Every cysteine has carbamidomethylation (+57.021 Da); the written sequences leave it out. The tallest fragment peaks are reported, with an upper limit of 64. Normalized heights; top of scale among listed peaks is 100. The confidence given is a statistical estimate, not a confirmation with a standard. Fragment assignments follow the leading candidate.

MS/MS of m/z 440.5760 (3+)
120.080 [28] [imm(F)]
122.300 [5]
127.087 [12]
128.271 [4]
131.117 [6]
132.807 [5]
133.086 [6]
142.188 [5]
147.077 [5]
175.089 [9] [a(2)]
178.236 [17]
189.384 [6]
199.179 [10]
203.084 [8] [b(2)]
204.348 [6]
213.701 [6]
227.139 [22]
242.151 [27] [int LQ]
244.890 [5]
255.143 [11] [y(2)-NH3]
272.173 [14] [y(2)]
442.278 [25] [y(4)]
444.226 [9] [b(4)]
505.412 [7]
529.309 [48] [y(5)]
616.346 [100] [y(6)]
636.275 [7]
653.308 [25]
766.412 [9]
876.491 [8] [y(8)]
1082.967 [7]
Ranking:
* AMLQFISSGLPR (99%)
Monoisotopic mass: 1318.7067 Da | Intensity explained: 62% | Bond coverage: 6 of 11 | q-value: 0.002 | Specificity: one end was not made by the enzyme

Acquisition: Species listed for the study: Spodoptera frugiperda and Trichoplusia ni. Recorded for this sample: strain: High Five; material: cells; extract: tryptic peptides, high pH reversed-phase prefractionated; method: MaxQuant Andromeda peak list, HCD FTMS. Peptides were generated by digestion with trypsin. Processing: isotope clusters collapsed and converted to charge 1; other peaks left as measured.